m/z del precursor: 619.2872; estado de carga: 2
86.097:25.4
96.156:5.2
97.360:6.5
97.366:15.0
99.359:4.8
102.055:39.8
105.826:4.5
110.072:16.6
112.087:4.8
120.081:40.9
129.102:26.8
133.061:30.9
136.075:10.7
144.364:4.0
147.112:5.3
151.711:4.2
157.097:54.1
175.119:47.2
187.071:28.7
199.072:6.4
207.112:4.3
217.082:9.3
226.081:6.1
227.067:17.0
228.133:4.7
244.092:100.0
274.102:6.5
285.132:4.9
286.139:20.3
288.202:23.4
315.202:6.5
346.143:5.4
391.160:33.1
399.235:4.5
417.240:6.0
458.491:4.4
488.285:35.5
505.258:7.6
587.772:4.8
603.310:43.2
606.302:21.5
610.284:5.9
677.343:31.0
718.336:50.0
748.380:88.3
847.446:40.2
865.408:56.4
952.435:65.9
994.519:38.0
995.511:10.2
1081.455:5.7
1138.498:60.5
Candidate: VGESFDDAELR (confidence 99%)
PTMs: none | Formula: C52H80N14O21 | Monoisotopic mass: 1236.5622 Da | Error: -1.9 ppm | Share of listed intensity explained: 55% | Bonds covered: 10 of 10 | From protein: Threonine synthase (Pden_4315, A1BA35) | Residues: 63-73 | Organism: Paracoccus denitrificans | Neutral mass: 1236.560 Da | Residues whose order the peaks leave open: none
Fragment ions:
86.097:25.4 (immonium L/I)
96.156:5.2 (unassigned)
97.360:6.5 (unassigned)
97.366:15.0 (unassigned)
99.359:4.8 (unassigned)
102.055:39.8 (immonium E)
105.826:4.5 (unassigned)
110.072:16.6 (unassigned)
112.087:4.8 (immonium R-NH3)
120.081:40.9 (immonium F)
129.102:26.8 (a2)
133.061:30.9 (unassigned)
136.075:10.7 (unassigned)
144.364:4.0 (unassigned)
147.112:5.3 (unassigned)
151.711:4.2 (unassigned)
157.097:54.1 (b2)
175.119:47.2 (y1)
187.071:28.7 (int(GE))
199.072:6.4 (int(ES-H2O))
207.112:4.3 (unassigned)
217.082:9.3 (int(ES))
226.081:6.1 (unassigned)
227.067:17.0 (unassigned)
228.133:4.7 (unassigned)
244.092:100.0 (unassigned)
274.102:6.5 (int(GES))
285.132:4.9 (unassigned)
286.139:20.3 (b3)
288.202:23.4 (y2)
315.202:6.5 (unassigned)
346.143:5.4 (unassigned)
391.160:33.1 (unassigned)
399.235:4.5 (y3-H2O)
417.240:6.0 (y3)
458.491:4.4 (unassigned)
488.285:35.5 (y4)
505.258:7.6 (unassigned)
587.772:4.8 (unassigned)
603.310:43.2 (y5)
606.302:21.5 (unassigned)
610.284:5.9 (p-H2O(2+))
677.343:31.0 (unassigned)
718.336:50.0 (y6)
748.380:88.3 (unassigned)
847.446:40.2 (unassigned)
865.408:56.4 (y7)
952.435:65.9 (y8)
994.519:38.0 (unassigned)
995.511:10.2 (unassigned)
1081.455:5.7 (unassigned)
1138.498:60.5 (y10)

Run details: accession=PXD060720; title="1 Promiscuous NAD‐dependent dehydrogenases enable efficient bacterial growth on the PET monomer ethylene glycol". Sample from Paracoccus denitrificans SD1. Recorded for this sample: material: cells. Proteins were digested with trypsin. Data were collected with HCD fragmentation on Orbitrap Exploris 480.